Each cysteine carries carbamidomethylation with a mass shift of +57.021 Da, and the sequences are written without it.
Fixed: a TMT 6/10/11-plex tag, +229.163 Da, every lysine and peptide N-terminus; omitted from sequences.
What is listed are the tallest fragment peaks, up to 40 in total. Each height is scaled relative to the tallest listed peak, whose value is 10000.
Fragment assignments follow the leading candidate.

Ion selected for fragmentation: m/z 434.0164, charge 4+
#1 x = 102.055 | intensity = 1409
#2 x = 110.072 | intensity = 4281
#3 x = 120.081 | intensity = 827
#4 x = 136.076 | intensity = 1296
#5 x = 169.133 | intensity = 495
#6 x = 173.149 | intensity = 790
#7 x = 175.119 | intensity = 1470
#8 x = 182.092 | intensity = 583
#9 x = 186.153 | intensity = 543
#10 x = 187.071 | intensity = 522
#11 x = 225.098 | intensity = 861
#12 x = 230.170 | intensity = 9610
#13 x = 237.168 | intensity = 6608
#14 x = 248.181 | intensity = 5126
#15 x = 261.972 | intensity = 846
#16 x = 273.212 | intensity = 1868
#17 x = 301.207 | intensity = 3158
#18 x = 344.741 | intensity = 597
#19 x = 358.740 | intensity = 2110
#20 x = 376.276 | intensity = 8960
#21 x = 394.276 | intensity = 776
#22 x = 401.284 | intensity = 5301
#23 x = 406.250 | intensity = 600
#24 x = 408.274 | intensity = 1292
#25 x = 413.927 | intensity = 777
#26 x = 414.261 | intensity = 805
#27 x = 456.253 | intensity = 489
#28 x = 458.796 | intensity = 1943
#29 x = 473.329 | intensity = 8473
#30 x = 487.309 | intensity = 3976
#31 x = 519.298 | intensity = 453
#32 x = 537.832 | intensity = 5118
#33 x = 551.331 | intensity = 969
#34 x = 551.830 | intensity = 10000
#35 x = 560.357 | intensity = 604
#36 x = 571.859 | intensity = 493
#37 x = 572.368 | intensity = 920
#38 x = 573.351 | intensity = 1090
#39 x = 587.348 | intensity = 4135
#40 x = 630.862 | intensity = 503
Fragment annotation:
376.276 → y1 +K
473.329 → y2 +P
237.168 → y2++
560.357 → y3 +S
358.740 → b2++ +KE
408.274 → b3++ +V
458.796 → b4++ +T
487.309 → b5++ +G
551.830 → b6++ +E
587.348 → b7++ +A
630.862 → b8++ +S
187.071 → int(GE)
102.055 → E immonium
230.170 → cleaved tag
Peptide: KEVTGEASPK
Confidence in the match: 99%
Chemical formula: C68[13C]12H136N15[15N]3O23; Bonds covered: 8 of 9; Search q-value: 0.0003; Residues the ladder does not order: K1-E2

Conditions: Sample source (organism): Canis lupus familiaris. CSF proteins (35 µg) reduced, alkylated, acetone-precipitated, trypsin-digested, TMT 10-plex labelled with pooled internal standard (131); nano-LC on 50 cm PepMap C18, 120 min gradient, Q Exactive Plus positive DDA Top8. Proteins were proteolysed with trypsin. Acquisition was done on Q Exactive Plus.